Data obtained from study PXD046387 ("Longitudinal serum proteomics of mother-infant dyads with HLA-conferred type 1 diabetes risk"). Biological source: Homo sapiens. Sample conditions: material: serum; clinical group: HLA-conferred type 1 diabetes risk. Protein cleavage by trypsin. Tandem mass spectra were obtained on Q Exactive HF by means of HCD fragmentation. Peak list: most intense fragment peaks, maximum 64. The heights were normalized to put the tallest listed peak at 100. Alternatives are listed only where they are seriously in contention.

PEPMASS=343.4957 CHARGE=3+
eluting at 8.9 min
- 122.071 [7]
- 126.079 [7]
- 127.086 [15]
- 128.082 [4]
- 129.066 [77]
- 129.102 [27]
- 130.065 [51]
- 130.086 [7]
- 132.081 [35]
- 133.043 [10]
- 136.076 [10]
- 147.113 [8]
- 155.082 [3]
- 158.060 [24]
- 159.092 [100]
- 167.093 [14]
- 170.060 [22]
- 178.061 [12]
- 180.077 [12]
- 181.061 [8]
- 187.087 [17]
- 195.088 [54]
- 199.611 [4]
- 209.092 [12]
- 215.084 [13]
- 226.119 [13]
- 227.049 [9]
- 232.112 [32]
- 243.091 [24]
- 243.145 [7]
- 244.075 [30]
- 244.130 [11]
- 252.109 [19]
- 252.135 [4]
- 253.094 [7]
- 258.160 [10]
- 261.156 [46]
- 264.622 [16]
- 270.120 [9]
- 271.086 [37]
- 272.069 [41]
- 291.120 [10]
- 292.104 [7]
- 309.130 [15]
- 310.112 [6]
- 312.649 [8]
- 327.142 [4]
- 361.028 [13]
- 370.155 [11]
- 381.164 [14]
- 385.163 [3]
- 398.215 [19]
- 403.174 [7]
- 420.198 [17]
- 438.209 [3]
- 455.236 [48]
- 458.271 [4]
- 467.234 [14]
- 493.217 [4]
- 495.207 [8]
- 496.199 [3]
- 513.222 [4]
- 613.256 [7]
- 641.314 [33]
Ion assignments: y1 +K at 147.113, y2 +N at 261.156, y3 +H at 398.215, y3++ at 199.611, y4 +G at 455.236, y5 +W at 641.314, y1-H2O at 129.102, y1-NH3 at 130.086, y2-H2O at 243.145, y2-NH3 at 244.130, y4-NH3 at 438.209, y5-NH3++ at 312.649, b2-H2O at 271.086, b2-NH3 at 272.069, b3-H2O at 370.155, b5-H2O at 613.256, internal-GHN at 309.130, internal-WGH at 381.164, internal-WGHN at 495.207, immonium C(cam) at 133.043, immonium W at 159.092
Best candidate: QC[+57.0215]VWGHNK
How sure: secure
Modifications: carbamidomethylation on C2 | Theoretical neutral mass: 1027.4658 Da | Error: -0.5 ppm | Share of listed intensity explained: 41% | Neutral mass: 1027.465 Da